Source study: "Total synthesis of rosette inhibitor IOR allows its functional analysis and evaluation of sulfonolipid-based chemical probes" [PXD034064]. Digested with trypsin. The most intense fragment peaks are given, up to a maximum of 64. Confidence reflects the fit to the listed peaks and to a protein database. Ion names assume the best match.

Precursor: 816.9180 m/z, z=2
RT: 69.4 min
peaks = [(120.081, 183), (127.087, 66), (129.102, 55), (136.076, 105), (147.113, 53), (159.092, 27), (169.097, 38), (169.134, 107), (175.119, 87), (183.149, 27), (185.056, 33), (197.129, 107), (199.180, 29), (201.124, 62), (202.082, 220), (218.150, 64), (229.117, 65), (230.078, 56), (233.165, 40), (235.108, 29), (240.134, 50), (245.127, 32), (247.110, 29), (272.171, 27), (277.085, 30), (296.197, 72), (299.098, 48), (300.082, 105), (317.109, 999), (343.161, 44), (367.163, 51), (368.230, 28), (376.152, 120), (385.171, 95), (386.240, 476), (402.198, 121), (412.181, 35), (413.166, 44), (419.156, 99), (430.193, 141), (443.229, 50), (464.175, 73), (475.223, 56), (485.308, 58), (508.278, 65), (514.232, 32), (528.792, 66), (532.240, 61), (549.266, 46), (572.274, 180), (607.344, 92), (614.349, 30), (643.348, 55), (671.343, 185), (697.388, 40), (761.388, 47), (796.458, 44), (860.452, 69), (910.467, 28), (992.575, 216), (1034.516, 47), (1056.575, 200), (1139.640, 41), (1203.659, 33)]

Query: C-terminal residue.
K, that is, lysine.

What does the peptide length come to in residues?
It has 15 residues.

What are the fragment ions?
147.113 y1 +K | 218.150 y2 +A | 386.240 y4 +PA | 485.308 y5 +V | 614.349 y6 +E | 761.388 y7 +M(+15.99) | 860.452 y8 +V | 1056.575 y10 +PV | 528.792 y10(2+) | 202.082 b2 +SN | 317.109 b3 +D | 430.193 b4 +L | 129.102 y1-H2O | 201.124 y2-NH3 | 368.230 y4-H2O | 697.388 y7-CH4SO | 796.458 y8-CH4SO | 992.575 y10-CH4SO | 1139.640 y11-CH4SO | 185.056 b2-NH3 | 299.098 b3-H2O | 300.082 b3-NH3 | 412.181 b4-H2O | 413.166 b4-NH3 | 402.198 a4 | 169.097 int(PA) | 169.134 int(PV-CO) | 197.129 int(PV) | 229.117 int(DL) | 230.078 int(ND) | 240.134 int(PAA) | 245.127 int(FP) | 247.110 int(VM(+15.99)) | 277.085 int(M(+15.99)E) | 296.197 int(PVV) | 343.161 int(NDL) | 376.152 int(VM(+15.99)E) | 443.229 int(PVVM(+15.99)) | 475.223 int(VVM(+15.99)E) | 572.274 int(PVVM(+15.99)E) | 671.343 int(PVVM(+15.99)EV) | 120.081 imm F

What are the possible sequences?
{"SNDLFPVVM(+15.99)EVPAAK": "99%"}